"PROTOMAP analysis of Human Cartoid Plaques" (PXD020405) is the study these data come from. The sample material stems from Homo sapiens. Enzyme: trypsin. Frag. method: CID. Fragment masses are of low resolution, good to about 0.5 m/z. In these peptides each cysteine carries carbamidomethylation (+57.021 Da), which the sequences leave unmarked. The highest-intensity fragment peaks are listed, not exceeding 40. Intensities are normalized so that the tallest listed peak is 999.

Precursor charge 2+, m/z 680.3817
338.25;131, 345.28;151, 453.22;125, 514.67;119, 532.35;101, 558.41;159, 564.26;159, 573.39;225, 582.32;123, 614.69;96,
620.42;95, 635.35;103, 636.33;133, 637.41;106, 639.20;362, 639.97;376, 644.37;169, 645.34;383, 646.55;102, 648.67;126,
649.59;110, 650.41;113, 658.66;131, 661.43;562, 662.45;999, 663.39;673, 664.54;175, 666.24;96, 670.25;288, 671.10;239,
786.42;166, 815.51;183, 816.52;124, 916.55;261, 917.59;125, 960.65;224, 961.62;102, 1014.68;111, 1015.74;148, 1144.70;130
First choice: SKEVTGIITQGAR
Probability correct: 99%
Other possibilities: none found
Modified residues: none
Formula: C57H102N18O20
Monoisotopic mass: 1358.7518 Da
Precursor error: -2.2 ppm
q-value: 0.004
Protein: Lactadherin (MFGE8, Q08431)
Taxon: Homo sapiens
Observed mass: 1358.749 Da
Termini: one end was not made by the enzyme
Order not fixed by the main ion series: S1-K2, G6-I7, T9-R13
Peak identities: 532.35 y5+ | 645.34 y6+ | 815.51 y8+ | 916.55 y9+ | 1015.74 y10+ | 1144.70 y11+ | 345.28 b3+ | 816.52 y8+ isotope | 917.59 y9+ isotope